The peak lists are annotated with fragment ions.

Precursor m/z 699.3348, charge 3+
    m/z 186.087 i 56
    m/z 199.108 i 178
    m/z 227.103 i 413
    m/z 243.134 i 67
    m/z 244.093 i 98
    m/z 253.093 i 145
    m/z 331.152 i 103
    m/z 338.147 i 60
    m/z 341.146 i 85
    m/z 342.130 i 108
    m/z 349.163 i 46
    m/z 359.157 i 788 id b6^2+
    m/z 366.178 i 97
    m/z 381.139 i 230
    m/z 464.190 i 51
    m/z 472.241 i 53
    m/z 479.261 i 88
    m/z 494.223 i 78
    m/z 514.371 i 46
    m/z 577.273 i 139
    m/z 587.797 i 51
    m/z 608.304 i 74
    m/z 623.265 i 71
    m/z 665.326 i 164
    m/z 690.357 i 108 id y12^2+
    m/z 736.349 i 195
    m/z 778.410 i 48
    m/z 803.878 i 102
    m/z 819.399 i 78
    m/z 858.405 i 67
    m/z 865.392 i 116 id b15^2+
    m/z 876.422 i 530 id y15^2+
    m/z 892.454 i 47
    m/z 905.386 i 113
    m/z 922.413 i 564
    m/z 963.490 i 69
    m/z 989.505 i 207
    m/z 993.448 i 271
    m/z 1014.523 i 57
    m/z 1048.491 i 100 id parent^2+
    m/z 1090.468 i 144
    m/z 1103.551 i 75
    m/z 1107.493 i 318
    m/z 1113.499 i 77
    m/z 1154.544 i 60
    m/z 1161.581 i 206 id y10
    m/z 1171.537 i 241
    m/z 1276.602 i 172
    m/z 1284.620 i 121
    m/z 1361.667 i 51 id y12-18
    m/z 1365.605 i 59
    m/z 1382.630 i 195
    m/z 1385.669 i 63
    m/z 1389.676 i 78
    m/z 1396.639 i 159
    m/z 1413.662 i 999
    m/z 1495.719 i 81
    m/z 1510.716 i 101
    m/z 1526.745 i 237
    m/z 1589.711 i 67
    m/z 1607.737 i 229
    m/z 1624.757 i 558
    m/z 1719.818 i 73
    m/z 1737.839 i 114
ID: NTEDKEAFDTIEHKAYGK [0.60]
Precursor neutral mass: 2094.983 Da

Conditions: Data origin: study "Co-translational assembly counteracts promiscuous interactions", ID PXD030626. The specimen is from Saccharomyces cerevisiae. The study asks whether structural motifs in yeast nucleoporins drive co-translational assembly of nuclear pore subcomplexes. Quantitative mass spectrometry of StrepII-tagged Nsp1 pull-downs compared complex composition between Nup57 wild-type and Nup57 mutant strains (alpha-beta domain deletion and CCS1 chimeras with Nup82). Sample details: material: affinity pull-down eluate. The protein sample was treated with trypsin for digestion. Instrument of acquisition: Orbitrap Fusion Lumos. The software merged each recognised isotope cluster into one peak at charge 1.